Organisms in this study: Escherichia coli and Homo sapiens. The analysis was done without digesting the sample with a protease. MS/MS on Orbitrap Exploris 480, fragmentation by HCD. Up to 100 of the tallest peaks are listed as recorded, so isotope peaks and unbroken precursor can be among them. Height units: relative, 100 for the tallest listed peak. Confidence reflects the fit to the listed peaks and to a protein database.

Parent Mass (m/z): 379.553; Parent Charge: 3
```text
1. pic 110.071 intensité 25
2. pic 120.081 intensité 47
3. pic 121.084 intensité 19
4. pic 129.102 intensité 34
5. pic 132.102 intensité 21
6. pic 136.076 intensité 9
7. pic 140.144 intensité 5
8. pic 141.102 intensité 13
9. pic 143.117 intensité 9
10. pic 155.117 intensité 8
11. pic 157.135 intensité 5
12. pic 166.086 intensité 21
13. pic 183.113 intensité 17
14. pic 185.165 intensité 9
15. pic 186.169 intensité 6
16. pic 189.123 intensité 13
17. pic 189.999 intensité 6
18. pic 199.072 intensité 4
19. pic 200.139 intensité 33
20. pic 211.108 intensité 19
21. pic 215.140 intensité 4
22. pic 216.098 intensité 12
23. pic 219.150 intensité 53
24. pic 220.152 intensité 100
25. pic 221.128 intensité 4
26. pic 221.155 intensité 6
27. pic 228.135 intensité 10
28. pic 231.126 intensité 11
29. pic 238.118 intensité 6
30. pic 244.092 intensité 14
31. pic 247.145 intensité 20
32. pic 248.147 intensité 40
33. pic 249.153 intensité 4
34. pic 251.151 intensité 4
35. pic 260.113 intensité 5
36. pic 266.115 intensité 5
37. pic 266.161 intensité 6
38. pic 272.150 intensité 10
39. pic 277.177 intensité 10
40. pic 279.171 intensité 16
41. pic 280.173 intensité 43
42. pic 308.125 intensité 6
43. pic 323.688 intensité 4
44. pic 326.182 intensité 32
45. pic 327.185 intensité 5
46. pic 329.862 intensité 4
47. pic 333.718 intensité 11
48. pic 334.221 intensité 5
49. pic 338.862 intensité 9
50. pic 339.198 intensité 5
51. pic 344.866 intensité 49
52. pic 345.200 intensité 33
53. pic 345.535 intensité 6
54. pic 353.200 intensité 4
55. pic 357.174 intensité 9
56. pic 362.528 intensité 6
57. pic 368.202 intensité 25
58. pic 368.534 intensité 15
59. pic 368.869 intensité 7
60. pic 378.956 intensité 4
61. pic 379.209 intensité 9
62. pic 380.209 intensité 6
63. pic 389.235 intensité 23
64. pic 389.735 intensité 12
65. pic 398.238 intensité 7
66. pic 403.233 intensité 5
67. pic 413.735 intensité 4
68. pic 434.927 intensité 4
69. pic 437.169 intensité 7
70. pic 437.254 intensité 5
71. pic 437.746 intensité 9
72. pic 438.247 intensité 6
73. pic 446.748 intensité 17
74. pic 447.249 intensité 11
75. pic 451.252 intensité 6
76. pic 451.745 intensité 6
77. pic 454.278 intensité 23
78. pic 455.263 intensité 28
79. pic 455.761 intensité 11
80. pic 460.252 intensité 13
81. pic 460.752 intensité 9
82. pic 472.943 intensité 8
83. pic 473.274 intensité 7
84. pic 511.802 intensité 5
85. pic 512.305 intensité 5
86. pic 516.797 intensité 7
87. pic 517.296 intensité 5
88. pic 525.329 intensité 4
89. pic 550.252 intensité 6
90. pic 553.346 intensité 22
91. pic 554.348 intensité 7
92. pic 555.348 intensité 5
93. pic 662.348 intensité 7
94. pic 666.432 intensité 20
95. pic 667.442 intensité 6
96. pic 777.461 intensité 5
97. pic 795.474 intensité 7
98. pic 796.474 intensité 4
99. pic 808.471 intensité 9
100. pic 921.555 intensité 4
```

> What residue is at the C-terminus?
The residue is leucine or isoleucine (L/I).

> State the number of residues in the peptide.
Number of residues: 10.

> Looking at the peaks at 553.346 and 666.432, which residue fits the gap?
The two peaks differ by 113.086; this matches leucine or isoleucine (L/I), residue mass 113.084.

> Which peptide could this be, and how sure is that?
NLNELVKHGL
Probability: 99%

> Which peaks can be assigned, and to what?
132.102	y1
189.123	y2
326.182	y3
454.278	y4
553.346	y5
277.177	y5²⁺
666.432	y6
333.718	y6²⁺
795.474	y7
398.238	y7²⁺
455.263	y8²⁺
511.802	y9²⁺
228.135	b2
437.254	y4-NH3
777.461	y7-H2O
389.235	y7-H2O²⁺
446.748	y8-NH3²⁺
211.108	b2-NH3
200.139	a2
357.174	internal LNE
110.071	H immonium
327.185	y3 13C
334.221	y6²⁺ 13C
389.735	y7-H2O²⁺ 13C
447.249	y8-NH3²⁺ 13C
455.761	y8²⁺ 13C
512.305	y9²⁺ 13C
554.348	y5 13C
555.348	y5 13C2
796.474	y7 13C

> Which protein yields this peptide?
Proteasome subunit alpha type-1 (PSMA1, P25786, Homo sapiens), residues 183 to 192.

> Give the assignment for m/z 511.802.
m/z 511.802: y9²⁺, the last 9 residues (LNELVKHGL), charge 2+.